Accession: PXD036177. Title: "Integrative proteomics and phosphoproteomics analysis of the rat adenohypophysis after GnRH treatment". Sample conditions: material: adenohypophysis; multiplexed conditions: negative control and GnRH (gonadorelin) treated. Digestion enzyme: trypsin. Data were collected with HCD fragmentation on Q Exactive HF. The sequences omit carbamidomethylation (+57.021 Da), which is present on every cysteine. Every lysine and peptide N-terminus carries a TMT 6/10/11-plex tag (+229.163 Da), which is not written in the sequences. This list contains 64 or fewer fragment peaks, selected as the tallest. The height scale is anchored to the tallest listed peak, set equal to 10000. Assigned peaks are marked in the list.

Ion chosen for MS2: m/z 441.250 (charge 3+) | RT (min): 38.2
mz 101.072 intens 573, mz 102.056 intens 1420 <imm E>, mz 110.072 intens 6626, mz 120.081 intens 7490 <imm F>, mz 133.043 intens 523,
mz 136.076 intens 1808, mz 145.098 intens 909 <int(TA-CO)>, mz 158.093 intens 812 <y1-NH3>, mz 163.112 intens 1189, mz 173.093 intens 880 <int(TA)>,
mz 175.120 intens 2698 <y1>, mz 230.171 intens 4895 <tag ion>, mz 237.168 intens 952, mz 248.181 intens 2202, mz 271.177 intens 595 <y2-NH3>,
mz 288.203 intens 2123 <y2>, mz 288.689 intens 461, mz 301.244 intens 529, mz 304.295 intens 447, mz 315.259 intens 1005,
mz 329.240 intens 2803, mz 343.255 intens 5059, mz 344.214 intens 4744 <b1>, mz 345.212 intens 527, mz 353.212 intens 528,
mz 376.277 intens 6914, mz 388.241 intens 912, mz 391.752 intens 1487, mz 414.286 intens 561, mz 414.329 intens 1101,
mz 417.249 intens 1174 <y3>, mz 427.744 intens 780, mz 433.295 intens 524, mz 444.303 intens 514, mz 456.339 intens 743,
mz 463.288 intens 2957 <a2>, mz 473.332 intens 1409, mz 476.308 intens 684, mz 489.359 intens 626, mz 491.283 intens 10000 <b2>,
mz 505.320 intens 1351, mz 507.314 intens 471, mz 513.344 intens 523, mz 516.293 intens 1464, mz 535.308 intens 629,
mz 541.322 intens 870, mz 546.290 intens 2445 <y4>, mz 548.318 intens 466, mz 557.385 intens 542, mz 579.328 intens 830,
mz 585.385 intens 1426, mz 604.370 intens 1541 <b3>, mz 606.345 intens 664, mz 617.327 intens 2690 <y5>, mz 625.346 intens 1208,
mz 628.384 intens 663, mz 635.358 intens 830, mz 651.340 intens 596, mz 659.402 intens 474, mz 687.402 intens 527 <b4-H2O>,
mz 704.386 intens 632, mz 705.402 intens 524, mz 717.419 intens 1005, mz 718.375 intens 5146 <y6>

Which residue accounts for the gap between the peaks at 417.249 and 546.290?
The interval measures 129.041 and matches glutamate (E), residue mass 129.043.

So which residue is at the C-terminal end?
That is arginine (R).

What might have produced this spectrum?
NFITAEELR
Assignment confidence: almost certain, 99%
Close rivals: nothing close

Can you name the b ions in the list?
b1, b2 and b3.